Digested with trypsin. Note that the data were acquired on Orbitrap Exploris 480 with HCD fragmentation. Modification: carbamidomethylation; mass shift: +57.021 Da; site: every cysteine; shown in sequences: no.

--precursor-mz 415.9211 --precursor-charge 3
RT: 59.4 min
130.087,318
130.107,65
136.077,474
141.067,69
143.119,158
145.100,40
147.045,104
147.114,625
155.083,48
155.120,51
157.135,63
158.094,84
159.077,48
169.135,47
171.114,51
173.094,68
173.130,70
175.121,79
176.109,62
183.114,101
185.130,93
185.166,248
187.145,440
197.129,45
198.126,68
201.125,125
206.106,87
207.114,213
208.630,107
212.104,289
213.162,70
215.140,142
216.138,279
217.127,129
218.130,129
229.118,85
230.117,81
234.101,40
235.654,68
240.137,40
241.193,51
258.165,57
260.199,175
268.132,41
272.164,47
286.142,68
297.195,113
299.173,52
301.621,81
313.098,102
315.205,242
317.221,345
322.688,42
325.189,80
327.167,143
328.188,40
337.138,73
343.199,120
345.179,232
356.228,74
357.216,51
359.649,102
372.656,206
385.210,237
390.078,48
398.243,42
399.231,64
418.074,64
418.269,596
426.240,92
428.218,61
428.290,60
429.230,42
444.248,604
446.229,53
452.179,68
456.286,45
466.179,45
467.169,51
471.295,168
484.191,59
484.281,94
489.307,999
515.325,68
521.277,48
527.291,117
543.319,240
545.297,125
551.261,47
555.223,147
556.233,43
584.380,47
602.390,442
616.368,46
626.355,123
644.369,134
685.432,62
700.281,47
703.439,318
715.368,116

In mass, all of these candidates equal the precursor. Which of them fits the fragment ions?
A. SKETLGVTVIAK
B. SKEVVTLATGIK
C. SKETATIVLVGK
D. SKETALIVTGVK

SKEVVTLATGIK, choice B. Ion types: b and y; matched: 5 for A, 15 for B, 5 for C and 5 for D.

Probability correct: 99%
Peak labels: 147.114 [y1], 260.199 [y2], 317.221 [y3], 418.269 [y4], 489.307 [y5], 602.390 [y6], 703.439 [y7], 216.138 [b2], 345.179 [b3], 173.094 [b3(2+)], 444.248 [b4], 543.319 [b5], 272.164 [b5(2+)], 644.369 [b6], 322.688 [b6(2+)], 130.087 [y1-NH3], 201.125 [y4-NH3(2+)], 471.295 [y5-H2O], 584.380 [y6-H2O], 685.432 [y7-H2O], 198.126 [b2-H2O], 327.167 [b3-H2O], 426.240 [b4-H2O], 626.355 [b6-H2O], 515.325 [a5], 616.368 [a6], 141.067 [internal-TG-H2O], 143.119 [internal-GI-CO], 157.135 [internal-LA-CO], 159.077 [internal-TG], 171.114 [internal-GI], 185.130 [internal-LA], 187.145 [internal-TL-CO], 197.129 [internal-TL-H2O], 212.104 [internal-ATG-H2O], 215.140 [internal-TL], 229.118 [internal-EV], 230.117 [internal-ATG], 328.188 [internal-EVV], 343.199 [internal-LATG], 357.216 [internal-KEV], 456.286 [internal-KEVV]